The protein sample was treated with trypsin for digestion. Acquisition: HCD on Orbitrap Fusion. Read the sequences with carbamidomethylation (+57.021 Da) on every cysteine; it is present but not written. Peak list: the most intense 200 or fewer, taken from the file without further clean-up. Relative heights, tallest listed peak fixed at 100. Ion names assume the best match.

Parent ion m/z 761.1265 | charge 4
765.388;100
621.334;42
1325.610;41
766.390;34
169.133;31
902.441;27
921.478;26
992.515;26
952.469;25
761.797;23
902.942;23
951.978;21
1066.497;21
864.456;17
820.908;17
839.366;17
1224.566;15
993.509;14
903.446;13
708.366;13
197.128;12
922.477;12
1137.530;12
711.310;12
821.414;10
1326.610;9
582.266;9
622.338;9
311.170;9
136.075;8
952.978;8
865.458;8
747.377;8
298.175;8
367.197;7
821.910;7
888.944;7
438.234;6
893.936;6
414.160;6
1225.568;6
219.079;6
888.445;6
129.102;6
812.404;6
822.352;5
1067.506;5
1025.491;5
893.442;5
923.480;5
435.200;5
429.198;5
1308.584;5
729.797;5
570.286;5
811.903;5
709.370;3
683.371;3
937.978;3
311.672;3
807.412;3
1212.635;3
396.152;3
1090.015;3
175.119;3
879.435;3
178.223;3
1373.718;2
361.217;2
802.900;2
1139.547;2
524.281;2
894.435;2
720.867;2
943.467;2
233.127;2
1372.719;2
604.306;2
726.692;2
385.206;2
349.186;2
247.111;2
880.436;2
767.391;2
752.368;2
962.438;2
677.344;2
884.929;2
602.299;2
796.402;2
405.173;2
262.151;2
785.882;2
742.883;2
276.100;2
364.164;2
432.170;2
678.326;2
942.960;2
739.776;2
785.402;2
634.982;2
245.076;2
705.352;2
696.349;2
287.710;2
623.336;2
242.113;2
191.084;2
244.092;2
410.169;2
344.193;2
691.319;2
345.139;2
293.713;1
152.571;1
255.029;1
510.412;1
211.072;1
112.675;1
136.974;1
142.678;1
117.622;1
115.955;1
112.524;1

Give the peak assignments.
ion	m/z
y1	175.119
y2	262.151
y3	361.217
y4	524.281
y5	621.334
y5++	311.170
y6	708.366
y7	765.388
y8	864.456
y9	921.478
y10	992.515
y11	1139.547
b2	244.092
b3	345.139
b4	432.170
b13++	720.867
b15++	820.908
b16++	902.441
b17++	951.978
b17+++	634.982
b18++	1025.491
y3-NH3	344.193
y5-NH3	604.306
y7-H2O	747.377
b4-H2O	414.160
b15-H2O++	811.903
b16-H2O++	893.442
b17-H2O++	942.960
b17-NH3++	943.467
internal M[+15.9949]A-CO	191.084
internal M[+15.9949]A	219.079
internal GSP	242.113
internal DE	245.076
internal VM[+15.9949]	247.111
internal M[+15.9949]AG	276.100
internal GSPY	405.173
internal LDEA	429.198
imm(Y)	136.075
y5++ iso1	311.672
y5 iso1	622.338
y5 iso2	623.336
y6 iso1	709.370
y7 iso1	766.390
y7 iso2	767.391
b15-H2O++ iso1	812.404
b15++ iso1	821.414
b15++ iso2	821.910
y8 iso1	865.458
b16++ iso1	902.942
b16++ iso2	903.446
y9 iso1	922.477
y9 iso2	923.480

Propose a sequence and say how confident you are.
1. ENTSPKANKEILDEAYVM[+15.9949]AGVGSPYVSR (99%)

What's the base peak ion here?
That's y7 at m/z 765.388, in other words the last 7 residues (GSPYVSR), charge 1+.

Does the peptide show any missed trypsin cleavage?
2, located after K6 and K9.